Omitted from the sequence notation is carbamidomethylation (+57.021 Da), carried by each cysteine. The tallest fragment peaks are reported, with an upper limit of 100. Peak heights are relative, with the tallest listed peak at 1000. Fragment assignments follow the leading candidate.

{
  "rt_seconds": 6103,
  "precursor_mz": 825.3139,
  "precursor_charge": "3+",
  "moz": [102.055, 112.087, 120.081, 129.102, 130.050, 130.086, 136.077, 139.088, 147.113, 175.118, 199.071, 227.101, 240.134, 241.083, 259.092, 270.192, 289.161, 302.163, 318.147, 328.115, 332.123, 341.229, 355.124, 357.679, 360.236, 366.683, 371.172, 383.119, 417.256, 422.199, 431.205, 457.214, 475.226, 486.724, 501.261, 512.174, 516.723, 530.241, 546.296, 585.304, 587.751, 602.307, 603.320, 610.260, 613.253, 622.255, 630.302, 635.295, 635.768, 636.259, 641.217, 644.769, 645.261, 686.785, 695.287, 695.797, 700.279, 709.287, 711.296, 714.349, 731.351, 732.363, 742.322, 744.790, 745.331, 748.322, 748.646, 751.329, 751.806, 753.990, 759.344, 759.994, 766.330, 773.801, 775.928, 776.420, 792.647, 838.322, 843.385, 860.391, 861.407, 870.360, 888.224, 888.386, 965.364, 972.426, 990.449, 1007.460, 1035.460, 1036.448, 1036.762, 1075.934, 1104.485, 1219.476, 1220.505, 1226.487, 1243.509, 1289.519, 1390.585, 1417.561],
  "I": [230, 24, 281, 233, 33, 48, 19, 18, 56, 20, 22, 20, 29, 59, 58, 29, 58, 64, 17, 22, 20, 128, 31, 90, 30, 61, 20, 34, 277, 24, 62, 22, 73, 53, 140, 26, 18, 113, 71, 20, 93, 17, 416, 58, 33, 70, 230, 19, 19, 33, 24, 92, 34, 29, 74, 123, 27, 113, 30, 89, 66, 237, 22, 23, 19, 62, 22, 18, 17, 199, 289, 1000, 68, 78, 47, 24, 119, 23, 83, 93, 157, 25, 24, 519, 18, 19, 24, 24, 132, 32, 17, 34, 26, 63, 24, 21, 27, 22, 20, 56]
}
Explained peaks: 102.055 (imm. E) | 112.087 (imm. R-NH3) | 120.081 (imm. F) | 129.102 (y1-H2O) | 130.086 (y1-NH3) | 147.113 (y1) | 241.083 (internal EE-H2O) | 259.092 (internal EE) | 270.192 (b2) | 302.163 (y6^2) | 341.229 (b3) | 357.679 (y7-H2O^2) | 360.236 (y3) | 366.683 (y7^2) | 371.172 (b6-H2O^2) | 417.256 (y4) | 422.199 (y8-H2O^2) | 431.205 (y8^2) | 486.724 (y9-H2O^2) | 501.261 (b4) | 530.241 (y10-H3PO4^2) | 546.296 (y5) | 585.304 (y6-H2O) | 587.751 (y11-H3PO4^2) | 602.307 (a5) | 603.320 (y6) | 610.260 (b10-H3PO4^2) | 630.302 (b5) | 714.349 (y7-H2O) | 731.351 (a6) | 732.363 (y7) | 742.322 (b6-NH3) | 744.790 (y13-H3PO4^2) | 759.344 (b6) | 792.647 (prec-H3PO4^3) | 843.385 (y8-H2O) | 860.391 (a7) | 861.407 (y8) | 888.386 (b7) | 972.426 (y9-H2O) | 990.449 (y9) | 1007.460 (a8) | 1035.460 (b8) | 1104.485 (b9-H3PO4)
Best candidate: RIACEEEFS(ph)DS(ph)EEEGEGGRK 0.99
PTMs: phosphorylation on S9 and phosphorylation on S11 | Molecular formula: C92H146N28O46P2S | Calculated mass: 2472.9142 Da | Precursor error: +2.3 ppm | Share of listed intensity explained: 61% | Bond coverage: 15 of 19 | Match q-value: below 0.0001 | Taxon: Homo sapiens

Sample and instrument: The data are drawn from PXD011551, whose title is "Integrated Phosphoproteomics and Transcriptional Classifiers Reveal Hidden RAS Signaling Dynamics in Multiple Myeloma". Sample species: Homo sapiens. Conditions of this sample: health: multiple myeloma; strain: AMO-1; extract: phosphopeptide enrichment (Fe3+-IMAC). Cleavage enzyme: trypsin. MS instrument: Q Exactive Plus | fragmentation: HCD.